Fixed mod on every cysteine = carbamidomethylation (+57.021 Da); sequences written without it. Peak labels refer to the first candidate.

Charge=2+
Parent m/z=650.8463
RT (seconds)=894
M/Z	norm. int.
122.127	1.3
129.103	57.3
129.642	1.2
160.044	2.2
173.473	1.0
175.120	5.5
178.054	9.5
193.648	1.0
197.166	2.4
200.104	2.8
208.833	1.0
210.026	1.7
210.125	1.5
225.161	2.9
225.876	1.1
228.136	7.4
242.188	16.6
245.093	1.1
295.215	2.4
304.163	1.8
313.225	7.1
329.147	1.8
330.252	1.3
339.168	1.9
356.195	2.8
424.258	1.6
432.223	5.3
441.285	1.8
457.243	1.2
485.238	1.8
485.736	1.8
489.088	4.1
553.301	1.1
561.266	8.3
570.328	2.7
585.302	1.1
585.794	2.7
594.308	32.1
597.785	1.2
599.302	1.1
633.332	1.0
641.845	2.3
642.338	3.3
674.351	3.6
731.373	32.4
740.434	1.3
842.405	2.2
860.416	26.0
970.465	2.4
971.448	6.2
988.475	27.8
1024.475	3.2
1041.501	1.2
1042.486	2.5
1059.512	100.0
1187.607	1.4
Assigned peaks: 175.120 [y1], 304.163 [y2], 432.223 [y3], 561.266 [y4], 674.351 [y5], 731.373 [y6], 860.416 [y7], 988.475 [y8], 1059.512 [y9], 1187.607 [y10], 594.308 [y10^2], 242.188 [b2], 313.225 [b3], 441.285 [b4], 570.328 [b5], 740.434 [b7], 842.405 [y7-18], 970.465 [y8-18], 971.448 [y8-17], 485.736 [y8-18^2], 1041.501 [y9-18], 1042.486 [y9-17], 585.302 [y10-18^2], 585.794 [y10-17^2], 225.161 [b2-17], 295.215 [b3-18], 424.258 [b4-17], 553.301 [b5-17], 641.845 [precursor-18^2], 642.338 [precursor-17^2], 200.104 [AQ internal], 329.147 [AQE internal], 457.243 [KAQE internal]
Assignment: LKAQEGIEQER [99%]
Mods: none
Molecular formula: C54H93N17O20
Calculated monoisotopic mass: 1299.6783 Da
Precursor mass error: -0.2 ppm
Cleavages seen: 10 of 10
Source protein: ATP synthase subunit b (atpF, A0A2C9CAF7)
Position in protein: 110-120
Organism: Kuenenia stuttgartiensis
Neutral mass: 1299.678 Da
Order not shown by the fragments: none

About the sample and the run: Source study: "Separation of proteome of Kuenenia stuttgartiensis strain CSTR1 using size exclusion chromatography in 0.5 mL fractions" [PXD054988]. Sample organism: Candidatus Kuenenia stuttgartensis. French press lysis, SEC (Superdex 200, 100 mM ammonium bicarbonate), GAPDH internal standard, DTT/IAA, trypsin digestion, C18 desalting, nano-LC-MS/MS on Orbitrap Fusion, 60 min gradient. Sample details: run type: fraction series; strain: CSTR1; material: cell extract; extract: size exclusion fraction F3 (0.5 mL); fraction: F3. Enzymatic digestion was performed using trypsin. The mass spectrometer used was Orbitrap Fusion, with HCD as the fragmentation method.